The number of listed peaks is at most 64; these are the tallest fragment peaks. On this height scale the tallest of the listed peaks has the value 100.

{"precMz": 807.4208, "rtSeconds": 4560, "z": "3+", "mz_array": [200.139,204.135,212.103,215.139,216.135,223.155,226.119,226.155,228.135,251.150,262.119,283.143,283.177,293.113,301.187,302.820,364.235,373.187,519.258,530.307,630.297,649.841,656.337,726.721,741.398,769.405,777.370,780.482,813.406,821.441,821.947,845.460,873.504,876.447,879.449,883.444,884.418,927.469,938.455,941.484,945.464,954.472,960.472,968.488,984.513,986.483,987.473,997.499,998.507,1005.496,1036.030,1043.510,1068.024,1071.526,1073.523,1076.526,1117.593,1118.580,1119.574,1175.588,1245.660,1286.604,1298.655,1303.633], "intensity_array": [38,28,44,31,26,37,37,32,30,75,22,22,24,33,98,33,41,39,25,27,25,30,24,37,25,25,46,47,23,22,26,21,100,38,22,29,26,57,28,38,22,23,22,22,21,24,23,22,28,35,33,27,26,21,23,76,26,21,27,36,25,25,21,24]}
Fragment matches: 873.504 -> b7+ | 1076.526 -> y10+ | 777.370 -> y7+ | 373.187 -> internal QPF | 876.447 -> y8+ | 1175.588 -> y11+ | 1005.496 -> y9+ | 204.135 -> y2+ | 630.297 -> y6+ | 1286.604 -> y12-NH3+ | 1245.660 -> b10+ | 1303.633 -> y12+ | 987.473 -> y9-H2O+
Potential peptides:
1. IQRFLSQPFQVAEVFTGHMGK: probable, 90%
Modifications: none
Theoretical neutral mass: 2419.2471 Da
Explained intensity: 25%
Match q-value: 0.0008
Species: Mus musculus

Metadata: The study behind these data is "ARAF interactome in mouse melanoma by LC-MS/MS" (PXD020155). The biological material was derived from Mus musculus. Sample conditions: strain: NRAS-mutated mouse melanoma cells; material: cultured melanoma cells; medium: HAM F-12 with 10% fetal bovine serum; extract: anti-ARAF immunoprecipitation, on-bead tryptic digest. The proteins had been digested by trypsin. Fragment spectra were generated by HCD and measured on Q Exactive HF-X.